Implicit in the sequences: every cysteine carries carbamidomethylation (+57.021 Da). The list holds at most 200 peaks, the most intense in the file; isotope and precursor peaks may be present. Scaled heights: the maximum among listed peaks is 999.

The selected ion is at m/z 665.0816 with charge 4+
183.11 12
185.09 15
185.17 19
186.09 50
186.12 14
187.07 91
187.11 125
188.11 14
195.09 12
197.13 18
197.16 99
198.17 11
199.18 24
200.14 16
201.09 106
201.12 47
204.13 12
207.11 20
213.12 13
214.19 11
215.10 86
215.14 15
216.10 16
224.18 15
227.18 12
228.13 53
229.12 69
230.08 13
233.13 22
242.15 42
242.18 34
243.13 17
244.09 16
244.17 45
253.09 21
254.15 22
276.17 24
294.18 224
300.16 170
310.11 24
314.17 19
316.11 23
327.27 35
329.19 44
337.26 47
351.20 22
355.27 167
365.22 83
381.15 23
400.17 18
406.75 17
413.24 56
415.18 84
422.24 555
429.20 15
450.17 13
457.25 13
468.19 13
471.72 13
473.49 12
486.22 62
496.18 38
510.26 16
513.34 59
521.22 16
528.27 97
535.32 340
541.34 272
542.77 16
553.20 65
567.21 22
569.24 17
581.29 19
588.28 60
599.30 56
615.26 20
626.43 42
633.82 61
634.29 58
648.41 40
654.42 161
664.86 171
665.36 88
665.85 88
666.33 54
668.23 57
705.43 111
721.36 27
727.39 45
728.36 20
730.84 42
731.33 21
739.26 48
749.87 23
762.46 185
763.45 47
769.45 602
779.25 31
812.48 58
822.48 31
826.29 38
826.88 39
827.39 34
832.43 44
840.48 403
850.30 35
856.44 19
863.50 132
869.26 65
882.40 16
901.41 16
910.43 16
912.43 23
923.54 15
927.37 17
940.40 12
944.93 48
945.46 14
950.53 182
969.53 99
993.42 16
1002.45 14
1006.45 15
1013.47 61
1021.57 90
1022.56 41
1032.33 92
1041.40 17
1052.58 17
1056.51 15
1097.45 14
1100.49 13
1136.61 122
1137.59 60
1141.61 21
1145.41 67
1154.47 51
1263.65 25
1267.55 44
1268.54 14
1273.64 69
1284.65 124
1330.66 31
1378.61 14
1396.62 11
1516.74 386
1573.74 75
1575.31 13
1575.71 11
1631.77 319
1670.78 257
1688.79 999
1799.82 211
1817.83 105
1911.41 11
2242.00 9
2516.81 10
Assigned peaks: 294.18 y2 +FK, 365.22 y3 +A, 183.11 y3^2, 422.24 y4 +G, 535.32 y5 +I, 648.41 y6 +L, 705.43 y7 +G, 762.46 y8 +G, 863.50 y9 +T, 950.53 y10 +S, 1021.57 y11 +A, 1136.61 y12 +D, 1273.64 y13 +H, 1516.74 y16 +GEG, 1631.77 y17 +N[+0.9840], 1688.79 y18 +G, 1817.83 y19 +E, 944.93 y20^2 +A, 1002.45 y21^2 +D, 242.18 b2 +KI, 355.27 b3 +L, 541.34 b5 +GE, 654.42 b6 +L, 769.45 b7 +D, 840.48 b8 +A, 969.53 b9 +E, 276.17 y2-18, 721.36 y15-18^2, 749.87 y16-18^2, 1670.78 y18-18, 1799.82 y19-18, 224.18 b2-18, 337.26 b3-18, 822.48 b8-18, 214.19 a2, 327.27 a3, 513.34 a5, 626.43 a6, 187.07 internal-GE, 195.09 internal-GH, 199.18 internal-IL-28, 201.09 internal-AE, 201.12 internal-LD-28, 215.14 internal-EL-28, 216.10 internal-TGG, 227.18 internal-IL, 228.13 internal-GGL, 229.12 internal-LD, 230.08 internal-GN[+0.9840]G, 242.15 internal-IGA, 243.13 internal-EL, 244.09 internal-GEG, 253.09 internal-HD, 300.16 internal-LGE, 310.11 internal-GHD, 316.11 internal-DAE, 381.15 internal-GEGH, 413.24 internal-ILGE, 415.18 internal-GELD, 429.20 internal-ELDA
First choice: KILGELDAEGN[+0.9840]GEGHDASTGGLIGAFK (90%)
Formula: C114H181N31O42
Bond coverage: 21 of 26
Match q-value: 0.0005

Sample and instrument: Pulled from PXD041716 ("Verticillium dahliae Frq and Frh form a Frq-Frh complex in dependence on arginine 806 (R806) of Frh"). Sample: Verticillium dahliae JR2. Recorded for this sample: strain: JR2; material: mycelium; medium: simulated xylem medium; time: 2 days; extract: GFP pull-down eluate. enzyme=trypsin. MS/MS acquired on Q Exactive HF. Fragment m/z values are singly charged equivalents where a charge could be assigned, and as recorded otherwise.